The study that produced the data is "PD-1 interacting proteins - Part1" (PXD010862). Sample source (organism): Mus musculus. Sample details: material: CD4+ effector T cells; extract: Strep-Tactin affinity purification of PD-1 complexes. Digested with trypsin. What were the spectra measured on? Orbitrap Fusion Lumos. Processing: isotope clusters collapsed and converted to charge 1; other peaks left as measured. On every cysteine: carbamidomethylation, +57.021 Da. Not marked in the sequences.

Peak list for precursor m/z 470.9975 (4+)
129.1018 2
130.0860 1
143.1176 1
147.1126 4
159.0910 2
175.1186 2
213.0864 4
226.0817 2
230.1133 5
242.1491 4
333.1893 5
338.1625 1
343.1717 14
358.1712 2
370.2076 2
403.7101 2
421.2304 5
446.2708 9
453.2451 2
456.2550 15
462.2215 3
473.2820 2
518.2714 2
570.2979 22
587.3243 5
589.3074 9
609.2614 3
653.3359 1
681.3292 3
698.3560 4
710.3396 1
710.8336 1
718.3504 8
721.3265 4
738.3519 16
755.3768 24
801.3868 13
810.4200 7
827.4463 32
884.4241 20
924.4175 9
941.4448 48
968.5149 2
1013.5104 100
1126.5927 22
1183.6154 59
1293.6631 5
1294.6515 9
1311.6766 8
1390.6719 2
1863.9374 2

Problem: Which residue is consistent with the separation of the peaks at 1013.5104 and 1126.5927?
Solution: gap=113.0823; residue=leucine or isoleucine (L/I); residue mass=113.0841

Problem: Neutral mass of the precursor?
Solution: Result 1879.961 Da; calc: (m/z − 1.00728) × 4.

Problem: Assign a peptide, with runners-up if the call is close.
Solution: RADLNQGIGEPQSPSRR
Match confidence: firm

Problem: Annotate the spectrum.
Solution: y1 at 175.1186; b3 at 343.1717; b4 at 456.2550; b5 at 570.2979; int(PQSPSR) at 653.3359; b6-NH3 at 681.3292; b6 at 698.3560; b7-NH3 at 738.3519; b7 at 755.3768; y7-NH3 at 810.4200; y7 at 827.4463; y9 at 1013.5104; y10 at 1126.5927; y11 at 1183.6154; y12-H2O at 1293.6631; y12-NH3 at 1294.6515; y12 at 1311.6766

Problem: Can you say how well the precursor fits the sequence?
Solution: The calculated value is m/z 470.9976, and the resulting error is -0.2 ppm.

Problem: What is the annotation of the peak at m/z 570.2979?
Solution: Ion b5 is the peak at m/z 570.2979: the first 5 residues (RADLN), charge 1+.

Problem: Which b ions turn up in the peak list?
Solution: b3, b4, b5, b6 and b7.